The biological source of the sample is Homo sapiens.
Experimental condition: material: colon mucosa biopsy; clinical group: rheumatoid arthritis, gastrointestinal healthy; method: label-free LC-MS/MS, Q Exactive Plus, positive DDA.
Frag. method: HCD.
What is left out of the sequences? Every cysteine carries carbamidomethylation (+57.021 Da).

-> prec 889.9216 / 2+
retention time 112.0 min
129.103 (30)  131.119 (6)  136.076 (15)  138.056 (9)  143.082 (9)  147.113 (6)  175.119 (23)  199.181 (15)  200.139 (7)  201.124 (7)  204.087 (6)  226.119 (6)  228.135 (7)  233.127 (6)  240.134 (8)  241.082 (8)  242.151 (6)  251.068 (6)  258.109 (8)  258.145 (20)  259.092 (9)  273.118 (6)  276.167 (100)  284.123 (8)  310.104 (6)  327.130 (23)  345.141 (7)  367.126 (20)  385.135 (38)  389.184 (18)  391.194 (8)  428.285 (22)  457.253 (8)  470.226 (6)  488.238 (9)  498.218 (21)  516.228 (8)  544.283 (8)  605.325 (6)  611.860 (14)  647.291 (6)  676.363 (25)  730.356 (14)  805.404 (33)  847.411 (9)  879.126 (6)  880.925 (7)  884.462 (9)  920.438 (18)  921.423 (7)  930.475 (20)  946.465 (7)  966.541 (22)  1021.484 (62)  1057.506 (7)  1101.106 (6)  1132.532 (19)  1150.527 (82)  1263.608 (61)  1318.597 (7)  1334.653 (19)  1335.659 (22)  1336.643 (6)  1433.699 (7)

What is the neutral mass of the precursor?
Applying (m/z − 1.00728) × 2 yields 1777.829 Da.

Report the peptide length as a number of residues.
A total of 16 residues.

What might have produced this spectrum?
EESGLLETDEATLDTR (99%)

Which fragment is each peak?
y2	276.167
y10	1150.527
y9	1021.484
y11	1263.608
b4-H2O	385.135
y7	805.404
y6	676.363
y1	175.119
b5-H2O	498.218
int SGL	258.145
y8	920.438
a5	488.238
b2	259.092
b2-H2O	241.082
b5	516.228
int SGL-H2O	240.134
y3	391.194
y13	1433.699
y5	605.325

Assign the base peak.
The ion observed at m/z 276.167 is y2. It represents the last 2 residues (TR), charge 1+.

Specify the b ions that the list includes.
b2 and b5.

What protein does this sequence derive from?
Ubiquitin-like-conjugating enzyme ATG3 (ATG3, Q9NT62), residues 161 to 176.

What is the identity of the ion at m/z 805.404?
mz=805.404; ion=y7; description=the last 7 residues (EATLDTR), charge 1+